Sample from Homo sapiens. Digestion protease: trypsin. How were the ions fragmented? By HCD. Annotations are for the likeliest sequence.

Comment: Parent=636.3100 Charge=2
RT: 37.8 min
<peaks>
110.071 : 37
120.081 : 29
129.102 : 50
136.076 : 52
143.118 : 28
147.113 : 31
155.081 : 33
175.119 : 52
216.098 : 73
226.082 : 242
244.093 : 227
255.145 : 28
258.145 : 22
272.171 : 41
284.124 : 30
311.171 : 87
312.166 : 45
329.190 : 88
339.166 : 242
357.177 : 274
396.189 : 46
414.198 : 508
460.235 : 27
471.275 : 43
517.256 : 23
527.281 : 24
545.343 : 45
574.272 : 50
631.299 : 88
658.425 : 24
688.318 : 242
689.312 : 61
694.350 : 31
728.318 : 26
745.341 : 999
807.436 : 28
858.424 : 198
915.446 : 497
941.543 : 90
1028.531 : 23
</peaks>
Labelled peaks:
175.12 y1 +R
272.17 y2 +P
329.19 y3 +G
460.24 y4 +M
517.26 y5 +G
574.27 y6 +G
631.30 y7 +G
688.32 y8 +G
745.34 y9 +G
858.42 y10 +L
915.45 y11 +G
1028.53 y12 +L
244.09 b3 +(ac)-GGS
357.18 b4 +L
414.20 b5 +G
527.28 b6 +L
255.15 y2-NH3
312.17 y3-NH3
728.32 y9-NH3
226.08 b3-H2O
339.17 b4-H2O
396.19 b5-H2O
216.10 a3
155.08 int GP
258.15 int GSL
Interpretation: (ac)-GGSLGLGGGGGMGPR (prob. 99%)
Theoretical neutral mass: 1270.6088 Da
Mass error: -2.6 ppm
Explained intensity: 86%
Cleavages seen: 12 of 14
Species: Homo sapiens
Measured neutral mass: 1270.605 Da